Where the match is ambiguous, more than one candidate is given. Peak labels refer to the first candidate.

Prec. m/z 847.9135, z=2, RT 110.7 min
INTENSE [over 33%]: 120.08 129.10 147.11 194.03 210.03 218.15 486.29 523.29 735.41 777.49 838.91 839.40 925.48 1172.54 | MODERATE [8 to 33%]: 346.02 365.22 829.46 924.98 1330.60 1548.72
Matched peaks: 120.08 is imm. F | 129.10 is y1-H2O+ | 147.11 is y1+ | 218.15 is y2+ | 365.22 is y3+ | 523.29 is y5+ | 838.91 is prec-H2O++ | 839.40 is prec-NH3++ | 1172.54 is b10+ | 1330.60 is b12+ | 1548.72 is b14+
Best hit: LRDLETQ(deam)AEDGTFAK
Reliability: 80%
Observed mass: 1693.812 Da

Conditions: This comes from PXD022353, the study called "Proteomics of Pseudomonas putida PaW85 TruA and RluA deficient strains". The origin of the sample is Pseudomonas putida KT2440. Recorded for this sample: strain: PaW85 (KT2440 isogenic); material: whole cells; genotype: truA deletion; medium: M9 glucose + casamino acids; time: mid-log phase. Digestion: trypsin. Spectrometer: LTQ Orbitrap XL.